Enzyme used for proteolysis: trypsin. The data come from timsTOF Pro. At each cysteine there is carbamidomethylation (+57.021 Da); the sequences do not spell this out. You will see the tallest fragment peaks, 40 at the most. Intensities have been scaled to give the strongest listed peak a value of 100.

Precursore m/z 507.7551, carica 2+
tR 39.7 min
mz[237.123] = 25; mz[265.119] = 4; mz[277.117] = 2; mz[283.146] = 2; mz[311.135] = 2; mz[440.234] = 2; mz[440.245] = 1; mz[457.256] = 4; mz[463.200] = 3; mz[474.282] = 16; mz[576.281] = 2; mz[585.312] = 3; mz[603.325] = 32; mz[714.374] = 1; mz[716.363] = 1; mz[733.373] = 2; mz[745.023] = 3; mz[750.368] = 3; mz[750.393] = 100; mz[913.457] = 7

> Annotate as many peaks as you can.
474.282 = y3 +WLR, 603.325 = y4 +E, 750.393 = y5 +F, 913.457 = y6 +Y, 265.119 = b2 +TY, 457.256 = y3-17, 585.312 = y4-18, 733.373 = y5-17, 237.123 = a2, 277.117 = int(FE), 463.200 = int(FEW), 576.281 = int(FEWL)

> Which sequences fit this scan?
TYFEWLR, 99%

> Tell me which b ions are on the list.
b2.